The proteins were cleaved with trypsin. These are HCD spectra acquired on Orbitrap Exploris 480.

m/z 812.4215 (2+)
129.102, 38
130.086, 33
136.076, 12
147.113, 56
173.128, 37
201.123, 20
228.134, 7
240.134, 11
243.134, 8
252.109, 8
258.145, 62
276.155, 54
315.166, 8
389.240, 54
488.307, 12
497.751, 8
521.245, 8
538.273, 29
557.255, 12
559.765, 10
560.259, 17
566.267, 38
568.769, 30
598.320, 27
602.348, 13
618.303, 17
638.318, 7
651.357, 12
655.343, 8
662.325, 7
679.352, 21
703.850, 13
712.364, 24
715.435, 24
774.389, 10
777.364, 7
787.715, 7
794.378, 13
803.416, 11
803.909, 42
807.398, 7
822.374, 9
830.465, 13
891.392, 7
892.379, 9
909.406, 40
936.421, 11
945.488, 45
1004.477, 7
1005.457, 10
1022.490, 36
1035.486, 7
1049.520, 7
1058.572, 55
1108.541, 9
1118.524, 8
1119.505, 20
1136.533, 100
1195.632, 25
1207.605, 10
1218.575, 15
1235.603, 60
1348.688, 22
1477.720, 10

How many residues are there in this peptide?
Number of residues: 14.

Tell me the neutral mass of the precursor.
With 1.00728 as the proton mass, (m/z − 1.00728) × 2 = 1622.828 Da.

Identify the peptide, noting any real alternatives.
SLNNHLDDLNVLEK 99%

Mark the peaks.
[(147.113, "y(1)+"), (276.155, "y(2)+"), (389.240, "y(3)+"), (488.307, "y(4)+"), (602.348, "y(5)+"), (715.435, "y(6)+"), (830.465, "y(7)+"), (945.488, "y(8)+"), (1058.572, "y(9)+"), (1195.632, "y(10)+"), (598.320, "y(10)++"), (655.343, "y(11)++"), (712.364, "y(12)++"), (201.123, "b(2)+"), (315.166, "b(3)+"), (566.267, "b(5)+"), (679.352, "b(6)+"), (794.378, "b(7)+"), (909.406, "b(8)+"), (1022.490, "b(9)+"), (1136.533, "b(10)+"), (568.769, "b(10)++"), (1235.603, "b(11)+"), (618.303, "b(11)++"), (1348.688, "b(12)+"), (1477.720, "b(13)+"), (129.102, "y(1)-H2O+"), (130.086, "y(1)-NH3+"), (258.145, "y(2)-H2O+"), (703.850, "y(12)-NH3++"), (662.325, "b(6)-NH3+"), (891.392, "b(8)-H2O+"), (892.379, "b(8)-NH3+"), (1004.477, "b(9)-H2O+"), (1005.457, "b(9)-NH3+"), (1118.524, "b(10)-H2O+"), (1119.505, "b(10)-NH3+"), (559.765, "b(10)-H2O++"), (560.259, "b(10)-NH3++"), (1218.575, "b(11)-NH3+"), (173.128, "a(2)+"), (538.273, "a(5)+"), (651.357, "a(6)+"), (1108.541, "a(10)+"), (1207.605, "a(11)+"), (803.416, "parent-H2O++"), (803.909, "parent-NH3++"), (228.134, "int. LN"), (243.134, "int. LE"), (252.109, "int. NH")]